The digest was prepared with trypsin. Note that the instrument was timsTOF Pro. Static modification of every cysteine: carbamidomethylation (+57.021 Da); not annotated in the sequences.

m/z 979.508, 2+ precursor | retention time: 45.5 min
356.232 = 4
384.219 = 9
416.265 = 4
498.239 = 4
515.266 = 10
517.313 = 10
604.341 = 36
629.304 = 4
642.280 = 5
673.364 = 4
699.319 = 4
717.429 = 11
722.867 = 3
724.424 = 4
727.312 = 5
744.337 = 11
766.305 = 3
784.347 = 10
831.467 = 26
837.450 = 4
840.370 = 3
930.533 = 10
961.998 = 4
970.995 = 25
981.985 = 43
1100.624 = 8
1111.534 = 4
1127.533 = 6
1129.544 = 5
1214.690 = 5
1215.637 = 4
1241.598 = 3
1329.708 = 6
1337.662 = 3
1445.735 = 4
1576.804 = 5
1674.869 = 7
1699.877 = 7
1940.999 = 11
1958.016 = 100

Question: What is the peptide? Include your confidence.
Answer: GLNVMNDGGGIVNISTGLAR
Confidence: firm, 99%

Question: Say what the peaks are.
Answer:
356.232,a4
384.219,b4
416.265,y4
498.239,b5-NH3
515.266,b5
517.313,y5
604.341,y6
629.304,b6
717.429,y7
727.312,b7-NH3
744.337,b7
831.467,y8
837.450,y17^2+
840.370,b9-H2O
930.533,y9
970.995,precursor-NH3^2+
1100.624,y11
1127.533,b12
1214.690,y13
1241.598,b13
1329.708,y14
1337.662,b14-NH3
1958.016,precursor